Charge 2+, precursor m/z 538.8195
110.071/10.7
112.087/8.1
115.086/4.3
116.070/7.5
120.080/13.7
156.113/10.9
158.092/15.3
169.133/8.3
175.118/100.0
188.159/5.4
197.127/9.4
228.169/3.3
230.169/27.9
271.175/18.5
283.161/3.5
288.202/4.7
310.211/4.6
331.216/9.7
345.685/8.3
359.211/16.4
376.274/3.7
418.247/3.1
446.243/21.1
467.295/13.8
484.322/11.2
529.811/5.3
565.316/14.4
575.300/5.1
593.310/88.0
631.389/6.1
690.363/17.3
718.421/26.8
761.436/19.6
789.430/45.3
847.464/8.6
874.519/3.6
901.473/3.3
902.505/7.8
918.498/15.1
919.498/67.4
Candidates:
#1 (tmt)-ESFPVLR - confident, 99%
Calculated mass: 1075.6229 Da; Organism: Nematostella vectensis
Matched peaks: immonium R-NH3 at 112.087, immonium F at 120.080, y1-NH3 at 158.092, internal-PV-CO at 169.133, y1 at 175.118, internal-PV at 197.127, whole tag at 230.169, y2-NH3 at 271.175, y2 at 288.202, internal-PVL at 310.211, a1 at 331.216, b1 at 359.211, a2 at 418.247, b2 at 446.243, y4-NH3 at 467.295, y4 at 484.322, precursor-H2O^2+ at 529.811, a3 at 565.316, b3-H2O at 575.300, b3 at 593.310, y5 at 631.389, b4 at 690.363, y6 at 718.421, a5 at 761.436, b5 at 789.430, a6 at 874.519, b6 at 902.505

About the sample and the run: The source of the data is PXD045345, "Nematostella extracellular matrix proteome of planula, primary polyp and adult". The sample was prepared from Nematostella vectensis. The sample: material: decellularized mesoglea (extracellular matrix). Enzyme used for proteolysis: trypsin. Which instrument? Q Exactive.